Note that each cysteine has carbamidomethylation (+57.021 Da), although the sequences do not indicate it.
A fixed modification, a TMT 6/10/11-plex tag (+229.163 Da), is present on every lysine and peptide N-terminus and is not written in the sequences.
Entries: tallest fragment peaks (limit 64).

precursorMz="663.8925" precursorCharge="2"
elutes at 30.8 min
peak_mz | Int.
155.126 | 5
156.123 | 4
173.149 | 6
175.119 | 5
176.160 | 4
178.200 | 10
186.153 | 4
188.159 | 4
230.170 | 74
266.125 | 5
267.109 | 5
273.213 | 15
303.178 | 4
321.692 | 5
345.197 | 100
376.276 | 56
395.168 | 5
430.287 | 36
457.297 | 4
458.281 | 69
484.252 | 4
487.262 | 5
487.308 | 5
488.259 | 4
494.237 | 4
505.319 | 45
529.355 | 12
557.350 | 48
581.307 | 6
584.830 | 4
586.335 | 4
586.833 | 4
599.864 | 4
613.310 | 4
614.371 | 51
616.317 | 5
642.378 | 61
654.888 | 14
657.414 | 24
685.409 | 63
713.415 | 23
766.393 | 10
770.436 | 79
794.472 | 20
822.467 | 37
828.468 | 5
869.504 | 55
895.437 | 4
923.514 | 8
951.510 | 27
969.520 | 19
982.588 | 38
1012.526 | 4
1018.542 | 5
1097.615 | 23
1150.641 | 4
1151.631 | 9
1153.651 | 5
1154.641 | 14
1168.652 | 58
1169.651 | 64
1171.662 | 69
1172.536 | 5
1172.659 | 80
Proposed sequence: DIVGAHEK 99%
Modified residues: only the fixed ones | Explained intensity: 66% | Cleavages seen: 7 of 7 | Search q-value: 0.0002 | Source protein: Kynureninase (Kynu, Q9CXF0) | Measured neutral mass: 1325.770 Da | Order taken from the database: none
Matched peaks: 345.197 [b1], 770.436 [y5], 230.170 [cleaved tag], 458.281 [b2], 685.409 [b5], 642.378 [y3], 376.276 [y1], 869.504 [y6], 614.371 [b4], 557.350 [b3], 505.319 [y2], 982.588 [y7], 822.467 [b6], 430.287 [a2], 951.510 [b7], 657.414 [a5], 713.415 [y4], 794.472 [a6], 654.888 [parent-H2O²⁺], 529.355 [a3], 923.514 [a7], 395.168 [internal GAHE], 487.308 [y2-H2O], 267.109 [internal HE], 266.125 [internal GAH]

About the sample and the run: Material from Mus musculus was analysed. Conditions of this sample: run type: fraction series; material: liver; genotype: Hlcs floxed; time: 24 h fasted; tmt mix: eGFP-injected control and iCre-injected Hlcs liver knockout; fraction: 13. Enzyme: trypsin. The mass spectrometer used was Orbitrap Fusion Lumos, with HCD as the fragmentation method.